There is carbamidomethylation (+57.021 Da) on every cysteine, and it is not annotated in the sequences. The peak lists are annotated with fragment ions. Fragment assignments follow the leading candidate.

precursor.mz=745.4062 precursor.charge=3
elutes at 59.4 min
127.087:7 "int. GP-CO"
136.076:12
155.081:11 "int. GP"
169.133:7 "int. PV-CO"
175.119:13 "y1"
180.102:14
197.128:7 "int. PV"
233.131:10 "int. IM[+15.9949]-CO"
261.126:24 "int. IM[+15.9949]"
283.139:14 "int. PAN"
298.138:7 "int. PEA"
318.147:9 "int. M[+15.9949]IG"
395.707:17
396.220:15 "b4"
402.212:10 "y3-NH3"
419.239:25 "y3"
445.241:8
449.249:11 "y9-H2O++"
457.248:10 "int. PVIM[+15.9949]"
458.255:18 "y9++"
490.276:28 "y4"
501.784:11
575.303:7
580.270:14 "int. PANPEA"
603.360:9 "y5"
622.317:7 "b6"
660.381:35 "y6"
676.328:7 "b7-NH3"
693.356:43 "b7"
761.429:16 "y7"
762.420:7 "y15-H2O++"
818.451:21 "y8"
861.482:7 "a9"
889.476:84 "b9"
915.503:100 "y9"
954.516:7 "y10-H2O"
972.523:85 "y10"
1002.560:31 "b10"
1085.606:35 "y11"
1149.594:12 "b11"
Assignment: LPANPEAPVIM[+15.9949]IGPGTGIAPFR - 0.98
Modified residues: oxidation on M11; Precursor mass error: +1.7 ppm; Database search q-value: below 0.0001; Observed mass: 2233.197 Da; Residues the ladder does not order: L1-N4, P5-E6, P8-V9, P20-F21

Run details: The proteins underwent trypsin digestion. The instrument in this experiment was Q Exactive; ions were fragmented by HCD.